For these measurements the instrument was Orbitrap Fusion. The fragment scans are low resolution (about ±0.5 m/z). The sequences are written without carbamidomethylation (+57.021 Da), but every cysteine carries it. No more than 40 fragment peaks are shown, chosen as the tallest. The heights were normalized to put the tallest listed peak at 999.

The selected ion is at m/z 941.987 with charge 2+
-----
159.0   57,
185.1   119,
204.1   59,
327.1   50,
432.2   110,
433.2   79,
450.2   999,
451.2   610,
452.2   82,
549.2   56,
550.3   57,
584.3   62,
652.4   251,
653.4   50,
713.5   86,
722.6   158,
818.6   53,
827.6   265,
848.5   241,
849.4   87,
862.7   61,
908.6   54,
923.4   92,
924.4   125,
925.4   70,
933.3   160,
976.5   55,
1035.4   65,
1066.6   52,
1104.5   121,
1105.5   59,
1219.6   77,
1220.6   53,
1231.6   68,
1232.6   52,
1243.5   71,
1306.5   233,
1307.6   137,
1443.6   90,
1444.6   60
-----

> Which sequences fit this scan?
#1 SAAPLHSDQQPVPEQLR(+10.01) | 99%

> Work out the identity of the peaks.
185.1 [y1+ +R(+10.01)], 652.4 [y5+], 848.5 [y7+ +PV], 976.5 [y8+ +Q], 1104.5 [y9+ +Q], 1219.6 [y10+ +D], 1306.5 [y11+ +S], 1443.6 [y12+ +H], 722.6 [y12++], 827.6 [y14++ +PL], 159.0 [b2+ +SA], 327.1 [b4+ +AP], 1035.4 [b10+], 1231.6 [b12+ +PV], 713.5 [y12-H2O++], 818.6 [y14-H2O++], 549.2 [a6+], 933.3 [precursor-H2O++], 653.4 [y5+ iso1], 849.4 [y7+ iso1], 1105.5 [y9+ iso1], 1220.6 [y10+ iso1], 1232.6 [b12+ iso1], 1307.6 [y11+ iso1], 1444.6 [y12+ iso1]

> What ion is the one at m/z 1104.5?
Ion y9+ is the peak at m/z 1104.5: the last 9 residues (QQPVPEQLR), charge 1+.

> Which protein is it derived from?
Diacylglycerol kinase zeta (DGKZ, Q13574), residues 629 to 645.

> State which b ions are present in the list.
b2, b4, b10 and b12.

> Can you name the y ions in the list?
y1, y5, y7, y8, y9, y10, y11, y12 and y14.